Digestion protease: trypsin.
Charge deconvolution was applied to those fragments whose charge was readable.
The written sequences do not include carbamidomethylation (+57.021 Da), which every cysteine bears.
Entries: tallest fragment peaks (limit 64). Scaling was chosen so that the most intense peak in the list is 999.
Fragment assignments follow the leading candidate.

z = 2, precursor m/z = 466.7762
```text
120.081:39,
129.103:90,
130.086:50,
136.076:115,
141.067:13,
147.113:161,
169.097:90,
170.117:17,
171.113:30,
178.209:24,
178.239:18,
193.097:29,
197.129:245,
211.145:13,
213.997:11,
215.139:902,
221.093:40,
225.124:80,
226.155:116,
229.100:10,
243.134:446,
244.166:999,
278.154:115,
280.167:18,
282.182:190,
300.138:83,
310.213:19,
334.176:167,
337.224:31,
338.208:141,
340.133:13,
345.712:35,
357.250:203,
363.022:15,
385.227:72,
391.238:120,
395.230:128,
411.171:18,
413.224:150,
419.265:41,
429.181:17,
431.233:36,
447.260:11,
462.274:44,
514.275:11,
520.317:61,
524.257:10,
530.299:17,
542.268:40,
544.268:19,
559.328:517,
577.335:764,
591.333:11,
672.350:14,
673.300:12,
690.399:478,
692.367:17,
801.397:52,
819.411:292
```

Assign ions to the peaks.
y1-H2O 129.10
y1-NH3 130.09
imm. Y 136.08
y1 147.11
int. LG 171.11
int. GY-CO 193.10
int. LP 211.15
a2 215.14
int. GY 221.09
b2-H2O 225.12
y2-H2O 226.16
b2 243.13
y2 244.17
int. LGY 334.18
b3-H2O 338.21
y6(2+) 345.71
y3 357.25
b4-H2O 395.23
int. GYLP 431.23
int. LLGY 447.26
y4 520.32
y5 577.34

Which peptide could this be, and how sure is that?
ELLGYLPK - almost certain, 99%

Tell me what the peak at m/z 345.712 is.
The peak at m/z 345.712 belongs to y6(2+), i.e. the last 6 residues (LGYLPK), charge 2+.

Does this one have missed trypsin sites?
None were missed.

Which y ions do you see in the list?
y1, y2, y3, y4, y5 and y6.